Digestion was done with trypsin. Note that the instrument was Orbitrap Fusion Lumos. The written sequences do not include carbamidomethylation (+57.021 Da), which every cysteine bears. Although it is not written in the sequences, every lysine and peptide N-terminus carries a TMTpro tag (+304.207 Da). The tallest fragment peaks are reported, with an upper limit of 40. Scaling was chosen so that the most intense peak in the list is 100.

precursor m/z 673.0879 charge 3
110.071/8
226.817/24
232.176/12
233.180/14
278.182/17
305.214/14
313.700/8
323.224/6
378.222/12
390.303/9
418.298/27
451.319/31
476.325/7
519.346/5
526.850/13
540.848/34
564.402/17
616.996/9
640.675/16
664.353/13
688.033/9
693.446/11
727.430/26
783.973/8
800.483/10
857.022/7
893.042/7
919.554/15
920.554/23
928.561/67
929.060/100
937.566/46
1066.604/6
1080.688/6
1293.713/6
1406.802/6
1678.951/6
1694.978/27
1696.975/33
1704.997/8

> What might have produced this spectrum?
LTKEPFEIK
Assignment confidence: 99%

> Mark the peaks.
  937.566 y5
  540.848 b4^2
  451.319 y1
  418.298 b1
  727.430 b7^2
  564.402 y2
  919.554 y5-18
  305.214 whole tag
  693.446 y3
  800.483 y8^2
  390.303 a1
  783.973 b8^2
  476.325 b3^2
  1066.604 y6
  1080.688 b4
  519.346 b2

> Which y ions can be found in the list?
y1, y2, y3, y5, y6 and y8.